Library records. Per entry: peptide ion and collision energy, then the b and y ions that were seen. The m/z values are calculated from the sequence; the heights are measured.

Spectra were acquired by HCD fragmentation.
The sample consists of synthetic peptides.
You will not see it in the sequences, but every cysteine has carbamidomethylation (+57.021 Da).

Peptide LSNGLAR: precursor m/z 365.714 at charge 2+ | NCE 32
[175.119 10] "y1"
[201.123 25] "b2"
[208.634 1] "y4 2+"
[246.156 11] "y2"
[265.656 1] "y5 2+"
[309.172 1] "y6 2+"
[315.166 1] "b3"
[359.240 5] "y3"
[372.188 1] "b4"
[416.262 31] "y4"
[485.272 1] "b5"
[530.305 86] "y5"
[556.309 1] "b6"
[617.337 100] "y6"

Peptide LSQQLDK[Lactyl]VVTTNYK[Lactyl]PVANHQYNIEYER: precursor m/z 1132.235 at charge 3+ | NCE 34
[175.119 15] "y1"
[201.123 7] "b2"
[304.162 3] "y2"
[329.182 8] "b3"
[457.241 25] "b4"
[467.225 23] "y3"
[570.325 8] "b5"
[596.267 13] "y4"
[626.291 4] "y9 2+"
[685.352 8] "b6"
[709.352 8] "y5"
[718.831 6] "y11 2+"
[816.892 38] "y13 2+"
[823.394 15] "y6"
[885.468 6] "b7"
[916.950 15] "y14 2+"
[984.536 8] "b8"
[986.458 28] "y7"
[998.482 6] "y15 2+"
[1055.503 4] "y16 2+"
[1106.027 9] "y17 2+"
[1114.516 21] "y8"
[1156.551 15] "y18 2+"
[1206.085 20] "y19 2+"
[1251.575 21] "y9"
[1255.619 6] "y20 2+"
[1355.677 6] "y21 2+"
[1365.618 21] "y10"
[1413.191 3] "y22 2+"
[1436.655 23] "y11"
[1469.733 3] "y23 2+"
[1535.724 5] "y12"
[1632.776 100] "y13"
[1832.893 10] "y14"

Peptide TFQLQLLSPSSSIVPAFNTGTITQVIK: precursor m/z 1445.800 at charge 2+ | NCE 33
[377.182 35] "b3"
[490.266 28] "b4"
[731.409 30] "b6"
[1389.774 100] "y13"
[1488.842 27] "y14"

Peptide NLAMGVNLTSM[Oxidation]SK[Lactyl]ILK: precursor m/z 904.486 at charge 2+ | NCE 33
[147.113 22] "y1"
[228.134 100] "b2"
[260.197 14] "y2"
[299.171 87] "b3"
[373.281 7] "y3"
[430.212 4] "b4"
[487.233 17] "b5"
[573.397 7] "y4"
[586.302 9] "b6"
[660.429 13] "y5"
[807.464 7] "y6"
[813.429 4] "b8"
[894.496 20] "y7"
[995.544 38] "y8"
[1108.628 20] "y9"
[1222.671 33] "y10"
[1321.740 12] "y11"
[1378.761 29] "y12"
[1509.802 22] "y13"
[1580.839 8] "y14"

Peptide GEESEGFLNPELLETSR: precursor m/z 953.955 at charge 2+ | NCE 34
[175.119 15] "y1"
[187.071 21] "b2"
[262.151 2] "y2"
[316.114 8] "b3"
[363.199 12] "y3"
[403.146 3] "b4"
[492.241 13] "y4"
[589.210 2] "b6"
[605.325 14] "y5"
[718.409 12] "y6"
[736.278 2] "b7"
[847.452 4] "y7"
[944.505 100] "y8"
[1058.548 52] "y9"
[1171.632 44] "y10"
[1318.700 13] "y11"
[1375.722 41] "y12"
[1504.764 10] "y13"
[1591.796 3] "y14"

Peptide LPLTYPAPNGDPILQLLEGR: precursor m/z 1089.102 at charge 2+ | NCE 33
[175.119 4] "y1"
[211.144 23] "b2"
[232.140 8] "y2"
[324.228 6] "b3"
[361.183 3] "y3"
[425.276 11] "b4"
[474.267 3] "y4"
[587.351 4] "y5"
[588.339 4] "b5"
[685.392 1] "b6"
[715.410 5] "y6"
[756.429 2] "b7"
[828.494 5] "y7"
[941.578 1] "y8"
[1024.546 1] "b10"
[1038.631 100] "y9"
[1153.658 2] "y10"
[1210.679 44] "y11"
[1590.853 49] "b15"

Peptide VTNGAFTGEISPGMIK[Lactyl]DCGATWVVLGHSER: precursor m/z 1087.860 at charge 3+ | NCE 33
[175.119 36] "y1"
[201.123 23] "b2"
[304.162 13] "y2"
[315.166 6] "b3"
[372.188 16] "b4"
[391.194 33] "y3"
[443.225 16] "b5"
[528.253 33] "y4"
[585.274 100] "y5"
[590.293 8] "b6"
[592.315 5] "y10 2+"
[698.358 79] "y6"
[748.362 10] "b8"
[797.426 96] "y7"
[877.405 12] "b9"
[896.495 44] "y8"
[1077.521 4] "b11"
[1082.574 42] "y9"
[1183.622 52] "y10"
[1231.595 5] "b13"
[1254.659 11] "y11"
[1311.680 38] "y12"
[1474.208 5] "y27 2+"

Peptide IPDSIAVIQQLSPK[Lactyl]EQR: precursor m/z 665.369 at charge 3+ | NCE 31
[175.119 26] "y1"
[211.144 12] "b2"
[303.178 11] "y2"
[326.171 4] "b3"
[365.198 39] "y5 2+"
[408.714 16] "y6 2+"
[413.203 8] "b4"
[432.220 8] "y3"
[465.256 3] "y7 2+"
[526.287 8] "b5"
[529.285 1] "y8 2+"
[593.315 1] "y9 2+"
[597.324 20] "b6"
[632.336 9] "y4"
[649.857 1] "y10 2+"
[696.393 66] "b7"
[729.389 100] "y5"
[781.943 1] "b14 2+"
[791.452 2] "y13 2+"
[809.477 18] "b8"
[816.421 99] "y6"
[834.968 1] "y14 2+"
[929.505 27] "y7"
[937.535 11] "b9"
[1057.564 13] "y8"
[1065.594 17] "b10"
[1178.678 1] "b11"
[1185.622 3] "y9"
[1265.710 1] "b12"

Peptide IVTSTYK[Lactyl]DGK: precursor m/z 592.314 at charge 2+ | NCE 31
[147.113 32] "y1"
[204.134 10] "y2"
[213.160 56] "b2"
[314.207 11] "b3"
[319.161 13] "y3"
[341.674 1] "y5 2+"
[392.198 6] "y6 2+"
[486.238 7] "y8 2+"
[519.277 17] "y4"
[665.350 2] "b6"
[682.341 19] "y5"
[783.388 14] "y6"
[870.420 28] "y7"
[971.468 100] "y8"
[1070.536 13] "y9"

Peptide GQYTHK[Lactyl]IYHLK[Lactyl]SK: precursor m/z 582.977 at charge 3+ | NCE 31
[147.113 26] "y1"
[186.087 100] "b2"
[234.145 16] "y2"
[342.706 9] "y5 2+"
[349.151 17] "b3"
[434.261 29] "y3"
[532.264 5] "b8 2+"
[547.345 30] "y4"
[580.837 23] "y8 2+"
[600.793 2] "b9 2+"
[649.367 39] "y9 2+"
[657.336 5] "b10 2+"
[684.404 20] "y5"
[699.891 31] "y10 2+"
[781.422 47] "y11 2+"
[787.373 6] "b6"
[800.910 3] "b12 2+"
[847.467 25] "y6"
[900.457 9] "b7"
[960.551 11] "y7"
[1063.521 11] "b8"
[1160.667 7] "y8"
[1297.726 1] "y9"

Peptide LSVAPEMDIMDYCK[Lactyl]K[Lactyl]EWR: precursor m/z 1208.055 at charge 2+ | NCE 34
[175.119 100] "y1"
[201.123 63] "b2"
[300.192 62] "b3"
[361.198 93] "y2"
[371.229 43] "b4"
[490.241 61] "y3"
[690.357 44] "y4"
[890.473 44] "y5"